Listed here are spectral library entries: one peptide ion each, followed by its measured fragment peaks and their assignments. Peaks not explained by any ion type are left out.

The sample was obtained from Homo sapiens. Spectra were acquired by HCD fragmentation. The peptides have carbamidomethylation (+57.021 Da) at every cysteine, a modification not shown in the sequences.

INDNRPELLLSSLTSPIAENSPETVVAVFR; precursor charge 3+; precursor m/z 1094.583
120.081 5 Imm-F
158.092 4 y1-NH3
175.119 20 y1
183.149 17 internal-PI-CO
211.144 13 internal-PI
227.102 7 internal-PE
282.181 10 internal-PIA
305.161 5 y2-NH3
322.188 85 y2
340.187 6 internal-PEL
369.214 5 internal-SPIA
411.224 12 internal-PIAE
421.255 27 y3
492.293 64 y4
525.266 8 internal-PIAEN
589.830 6 b10++
591.362 52 y5
612.299 15 internal-PIAENS
613.305 22 b5
667.859 6 b12-H2O++
668.360 6 b12-H2O++ M+1
676.866 4 b12++
690.430 11 y6
724.404 5 b13-H2O++
774.924 5 b14-H2O++
783.930 5 b14++
784.436 6 b14++ M+1
791.478 13 y7
806.431 6 y15-NH3++
814.936 25 y15++
818.442 11 b15-H2O++
839.403 9 b7
858.459 11 y16++
952.485 12 b8
1017.574 100 y9
1065.569 21 b9
1104.607 43 y10
1178.662 19 b10
1201.627 7 y11-NH3
1218.652 35 y11
1265.680 10 b11
1347.692 27 y12
1352.715 5 b12
1418.720 23 y13
1465.804 10 b13
1466.808 11 b13 M+1
1566.860 7 b14
1628.876 19 y15
1629.872 23 y15 M+1
1653.889 15 b15
1715.889 6 y16
Conf.: 0.99